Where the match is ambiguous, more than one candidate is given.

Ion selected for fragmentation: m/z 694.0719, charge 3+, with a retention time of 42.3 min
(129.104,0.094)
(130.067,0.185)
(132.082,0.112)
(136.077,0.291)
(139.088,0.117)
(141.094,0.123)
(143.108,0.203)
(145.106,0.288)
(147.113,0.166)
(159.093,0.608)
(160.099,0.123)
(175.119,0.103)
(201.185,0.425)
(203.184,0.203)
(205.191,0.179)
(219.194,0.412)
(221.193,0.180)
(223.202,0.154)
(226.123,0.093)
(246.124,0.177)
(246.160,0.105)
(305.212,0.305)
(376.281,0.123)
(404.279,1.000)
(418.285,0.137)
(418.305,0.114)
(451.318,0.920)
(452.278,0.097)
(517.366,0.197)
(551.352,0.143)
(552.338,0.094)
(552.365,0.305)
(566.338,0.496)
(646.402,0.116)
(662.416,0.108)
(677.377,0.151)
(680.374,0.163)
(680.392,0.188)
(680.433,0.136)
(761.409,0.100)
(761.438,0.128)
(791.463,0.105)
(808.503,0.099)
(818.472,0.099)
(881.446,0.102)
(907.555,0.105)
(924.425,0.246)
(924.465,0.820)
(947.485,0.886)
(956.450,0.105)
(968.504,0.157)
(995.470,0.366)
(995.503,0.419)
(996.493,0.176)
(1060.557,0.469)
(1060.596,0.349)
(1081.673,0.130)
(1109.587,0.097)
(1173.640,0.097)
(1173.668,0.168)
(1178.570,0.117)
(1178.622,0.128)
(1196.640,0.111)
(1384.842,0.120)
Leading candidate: (+304.21)-VLEDGELLVQQTK(+304.21)
Estimated confidence: 99%
Mods: an iTRAQ 8-plex tag on the N-terminus and an iTRAQ 8-plex tag on K13
Calculated mass: 2079.2037 Da
Precursor mass error: -4.7 ppm
Share of listed intensity explained: 34%
Backbone bonds with an ion: 11 of 12
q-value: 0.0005
From protein: Vesicle-fusing ATPase (NSF, A0ABI7Y1H0)
Protein's organism: Felis catus
Order not fixed by the main ion series: V9-Q10
Ion assignments:
mz,ion
305.212,tag ion
376.281,a1
404.279,b1
451.318,y1
517.366,b2
552.365,y2
646.402,b3
662.416,y3-18
680.433,y3
761.438,b4
791.463,y4-17
818.472,b5
907.555,y5
947.485,b6
1060.596,b7
1173.668,b8
Probably mixed in: (+304.21)-VFEEDALSWEDK(+304.21) [z=3] - b2 551.352, b3 680.392, b5 924.465, y5 968.504, b6 995.503

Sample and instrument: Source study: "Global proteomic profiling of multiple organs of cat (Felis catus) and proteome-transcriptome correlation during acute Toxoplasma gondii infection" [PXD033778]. The sample is from Felis catus. Sample details: time: 7 days post-infection. The sample was digested using trypsin. The mass spectrometer used for acquisition was TripleTOF 5600.